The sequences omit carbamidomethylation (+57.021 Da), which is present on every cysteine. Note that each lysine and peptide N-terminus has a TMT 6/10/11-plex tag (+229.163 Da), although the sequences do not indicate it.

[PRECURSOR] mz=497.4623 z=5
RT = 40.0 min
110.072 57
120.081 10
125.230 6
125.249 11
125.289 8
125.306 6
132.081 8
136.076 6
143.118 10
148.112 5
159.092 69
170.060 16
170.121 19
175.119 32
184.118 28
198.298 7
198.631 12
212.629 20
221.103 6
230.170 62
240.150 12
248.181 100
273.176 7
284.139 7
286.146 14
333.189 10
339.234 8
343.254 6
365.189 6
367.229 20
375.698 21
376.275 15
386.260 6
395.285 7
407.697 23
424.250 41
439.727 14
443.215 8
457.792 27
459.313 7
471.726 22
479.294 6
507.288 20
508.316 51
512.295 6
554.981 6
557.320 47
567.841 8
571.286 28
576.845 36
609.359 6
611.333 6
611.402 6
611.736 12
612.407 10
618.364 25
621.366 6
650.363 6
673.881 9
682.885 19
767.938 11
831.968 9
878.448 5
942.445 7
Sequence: HGM[+15.9949]WGAGLEM[+15.9949]HTKPWVR
How sure: 99%
Runners-up: none found
PTMs: oxidation on M3 and oxidation on M10; Error: -0.7 ppm; Cleavages seen: 12 of 16; Protein match: Betaine--homocysteine S-methyltransferase 1 (LOC115545185, A0A8C4Z5D6); Residues: 323-339; Organism: Gadus morhua
Explained peaks:
159.092: imm. W
230.170: tag ion
110.072: imm. H
508.316: y6²⁺
557.320: y4
424.250: b2
576.845: y7²⁺
175.119: y1
571.286: b3
184.118: b1²⁺
457.792: y5²⁺
618.364: y8-CH4SO²⁺
407.697: b5²⁺
471.726: b7²⁺
507.288: b3-CH4SO
212.629: b2²⁺
367.229: b1
286.146: b3²⁺
567.841: y7-H2O²⁺
339.234: a1
443.215: b6²⁺
942.445: b7
284.139: internal PW
459.313: internal TK
650.363: y8²⁺
878.448: b7-CH4SO

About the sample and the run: In terms of species, the sample is from Gadus morhua. Liver lysed in urea, trypsin digested, TMT 10-plex labelled, high-pH reversed-phase fractionated into 8 fractions, 2-hour nano-LC gradient, Q Exactive HF. Conditions of this sample: material: liver. Enzymatic digestion was performed using trypsin. Fragmented using HCD.